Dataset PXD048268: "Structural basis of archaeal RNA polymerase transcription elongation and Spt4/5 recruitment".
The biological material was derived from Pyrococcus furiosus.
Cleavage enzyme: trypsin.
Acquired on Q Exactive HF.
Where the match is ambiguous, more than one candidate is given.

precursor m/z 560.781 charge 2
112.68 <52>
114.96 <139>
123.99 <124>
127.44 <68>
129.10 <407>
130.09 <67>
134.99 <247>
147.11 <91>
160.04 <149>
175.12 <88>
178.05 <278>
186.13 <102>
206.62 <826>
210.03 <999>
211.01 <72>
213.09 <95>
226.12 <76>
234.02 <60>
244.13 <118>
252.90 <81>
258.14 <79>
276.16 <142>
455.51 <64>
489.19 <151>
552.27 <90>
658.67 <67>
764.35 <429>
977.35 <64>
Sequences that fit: {"KDIPDFEEK": "99%"}
Modifications: none; Monoisotopic mass: 1119.5448 Da; Intensity explained: 29%; Cleavages seen: 5 of 8; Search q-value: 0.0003; Protein match: Thermostable carboxypeptidase 1 (PF0456, Q8U3L0); Residues: 439-447; Protein's organism: Pyrococcus furiosus; Measured neutral mass: 1119.547 Da
Ion assignments:
- y6, 764.35
- y1-18, 129.10
- y2, 276.16
- b2, 244.13
- y1, 147.11
- y4, 552.27
- y2-18, 258.14
- b2-18, 226.12
- y1-17, 130.09